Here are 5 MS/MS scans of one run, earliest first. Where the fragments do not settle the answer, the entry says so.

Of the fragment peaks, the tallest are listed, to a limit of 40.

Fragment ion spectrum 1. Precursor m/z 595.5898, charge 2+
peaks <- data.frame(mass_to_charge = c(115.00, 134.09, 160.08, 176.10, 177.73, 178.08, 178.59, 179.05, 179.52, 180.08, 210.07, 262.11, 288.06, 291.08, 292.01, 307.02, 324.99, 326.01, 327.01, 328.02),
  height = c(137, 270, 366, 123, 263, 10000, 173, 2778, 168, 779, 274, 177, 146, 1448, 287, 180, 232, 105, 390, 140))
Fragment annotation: none made
Assignment: not identified

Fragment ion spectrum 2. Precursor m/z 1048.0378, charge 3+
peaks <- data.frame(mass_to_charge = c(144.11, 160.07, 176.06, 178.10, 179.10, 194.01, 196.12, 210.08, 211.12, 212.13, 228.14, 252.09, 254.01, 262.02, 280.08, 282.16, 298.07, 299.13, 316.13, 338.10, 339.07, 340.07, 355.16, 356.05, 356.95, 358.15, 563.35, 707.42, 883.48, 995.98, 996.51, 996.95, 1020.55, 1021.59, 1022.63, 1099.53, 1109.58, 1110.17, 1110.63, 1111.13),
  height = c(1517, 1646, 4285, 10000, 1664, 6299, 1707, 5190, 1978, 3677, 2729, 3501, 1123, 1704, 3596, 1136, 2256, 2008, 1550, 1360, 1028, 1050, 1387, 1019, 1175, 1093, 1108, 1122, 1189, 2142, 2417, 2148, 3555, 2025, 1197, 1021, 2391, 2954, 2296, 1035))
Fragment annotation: none made
Assignment: unassigned

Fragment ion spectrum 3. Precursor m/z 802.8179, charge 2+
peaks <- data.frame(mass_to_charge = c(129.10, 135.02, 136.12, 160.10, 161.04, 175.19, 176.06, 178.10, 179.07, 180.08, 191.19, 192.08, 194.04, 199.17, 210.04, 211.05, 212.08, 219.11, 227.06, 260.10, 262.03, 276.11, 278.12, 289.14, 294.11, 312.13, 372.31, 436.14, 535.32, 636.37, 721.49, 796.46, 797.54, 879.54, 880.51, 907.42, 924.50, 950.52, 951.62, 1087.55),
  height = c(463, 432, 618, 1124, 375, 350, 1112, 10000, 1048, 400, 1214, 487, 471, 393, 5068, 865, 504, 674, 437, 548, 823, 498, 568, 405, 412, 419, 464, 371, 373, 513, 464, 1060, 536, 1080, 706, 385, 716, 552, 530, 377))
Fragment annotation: y1 = 175.19; y2 = 289.14; y3 = 436.14; y5 = 636.37; y6 = 796.46; y7 = 924.50; y8 = 1087.55; y7-NH3 = 907.42; b2-H2O = 227.06; imm Y = 136.12; y6+i = 797.54
Assignment: EDTGDYQC[Carbamidomethyl]EAFNR
Estimated confidence: 90%
Modified residues: carbamidomethylation on C8 | Chemical formula: C65H93N19O27S | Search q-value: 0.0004 | Order taken from the database: E1-D5, E9-A10

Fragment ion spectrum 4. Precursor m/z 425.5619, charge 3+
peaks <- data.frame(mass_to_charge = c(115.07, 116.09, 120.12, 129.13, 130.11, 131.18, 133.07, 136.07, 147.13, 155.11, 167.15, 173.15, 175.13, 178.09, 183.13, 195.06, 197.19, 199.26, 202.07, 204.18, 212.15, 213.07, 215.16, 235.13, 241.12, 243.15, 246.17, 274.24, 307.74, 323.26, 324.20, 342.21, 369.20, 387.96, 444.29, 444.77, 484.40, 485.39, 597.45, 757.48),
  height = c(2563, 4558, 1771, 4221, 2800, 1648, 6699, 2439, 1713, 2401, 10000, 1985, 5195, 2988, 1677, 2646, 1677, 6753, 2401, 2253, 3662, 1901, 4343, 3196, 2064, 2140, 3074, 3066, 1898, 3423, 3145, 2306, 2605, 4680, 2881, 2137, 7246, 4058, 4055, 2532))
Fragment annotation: y1 = 175.13; y2 = 274.24; y8^2 = 444.29; b3 = 387.96; b2-H2O = 241.12
Assignment: EEERALSSVVR
Estimated confidence: 90%
Modified residues: none | Chemical formula: C52H91N17O20 | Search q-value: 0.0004 | Order taken from the database: R4-V9

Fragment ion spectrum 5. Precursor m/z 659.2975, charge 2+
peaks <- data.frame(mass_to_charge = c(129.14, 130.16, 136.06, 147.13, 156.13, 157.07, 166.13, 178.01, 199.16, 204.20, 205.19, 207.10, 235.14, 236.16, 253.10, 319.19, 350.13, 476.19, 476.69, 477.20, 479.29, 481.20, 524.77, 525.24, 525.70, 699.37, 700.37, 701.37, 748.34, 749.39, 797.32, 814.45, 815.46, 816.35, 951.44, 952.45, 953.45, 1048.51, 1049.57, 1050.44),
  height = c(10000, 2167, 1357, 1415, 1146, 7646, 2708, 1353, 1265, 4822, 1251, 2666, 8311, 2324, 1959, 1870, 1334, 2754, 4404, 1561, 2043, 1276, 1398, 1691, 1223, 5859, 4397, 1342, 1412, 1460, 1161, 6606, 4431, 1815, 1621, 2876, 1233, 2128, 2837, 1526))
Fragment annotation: none made
Assignment: unknown

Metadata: Digestion enzyme: trypsin. The fragmentation method was HCD. Fragments were measured at unit resolution, so match them within 0.5 m/z.